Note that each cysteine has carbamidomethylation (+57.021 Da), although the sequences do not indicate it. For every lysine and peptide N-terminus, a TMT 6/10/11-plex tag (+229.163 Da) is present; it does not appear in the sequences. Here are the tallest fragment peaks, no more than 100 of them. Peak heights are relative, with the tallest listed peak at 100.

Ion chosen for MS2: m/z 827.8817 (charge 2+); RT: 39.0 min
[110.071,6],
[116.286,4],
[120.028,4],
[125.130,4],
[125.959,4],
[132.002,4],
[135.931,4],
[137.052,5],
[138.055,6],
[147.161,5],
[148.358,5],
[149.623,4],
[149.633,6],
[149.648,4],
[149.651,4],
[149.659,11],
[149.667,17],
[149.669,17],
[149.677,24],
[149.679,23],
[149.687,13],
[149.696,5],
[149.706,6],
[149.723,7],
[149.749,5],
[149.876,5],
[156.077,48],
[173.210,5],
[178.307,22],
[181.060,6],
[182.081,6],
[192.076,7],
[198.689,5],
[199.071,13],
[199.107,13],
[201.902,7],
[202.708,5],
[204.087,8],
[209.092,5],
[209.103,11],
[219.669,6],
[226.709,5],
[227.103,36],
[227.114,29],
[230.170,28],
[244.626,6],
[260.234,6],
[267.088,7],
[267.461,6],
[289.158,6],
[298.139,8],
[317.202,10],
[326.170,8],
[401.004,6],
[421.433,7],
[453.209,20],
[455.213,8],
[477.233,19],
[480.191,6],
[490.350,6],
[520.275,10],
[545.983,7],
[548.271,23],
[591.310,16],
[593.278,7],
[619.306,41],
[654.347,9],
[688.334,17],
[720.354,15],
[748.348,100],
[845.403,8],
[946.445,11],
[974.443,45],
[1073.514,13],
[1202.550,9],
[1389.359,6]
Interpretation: SCAAEPEVEPEAH - 0.99
Share of listed intensity explained: 58%; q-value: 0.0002; Source protein: Hepatoma-derived growth factor (Hdgf, P51859)
Fragment matches:
ion	m/z
imm. H	110.071
y1	156.077
int. EP-CO	199.107
int. EP-H2O	209.092
y2-H2O	209.103
int. EP	227.103
y2	227.114
tag ion	230.170
int. AEP	298.139
b1	317.202
int. PEV	326.170
y4	453.209
int. EPEV	455.213
b2	477.233
a3	520.275
b3	548.271
a4	591.310
b4	619.306
a5	720.354
b5	748.348
b6	845.403
a7	946.445
b7	974.443
b8	1073.514
b9	1202.550

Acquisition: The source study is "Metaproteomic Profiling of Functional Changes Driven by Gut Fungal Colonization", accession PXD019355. The sample analysed here came from Mus musculus. Conditions of this sample: material: jejunal tissue. Digest: trypsin. Recorded with HCD fragmentation (instrument: Orbitrap Fusion Lumos).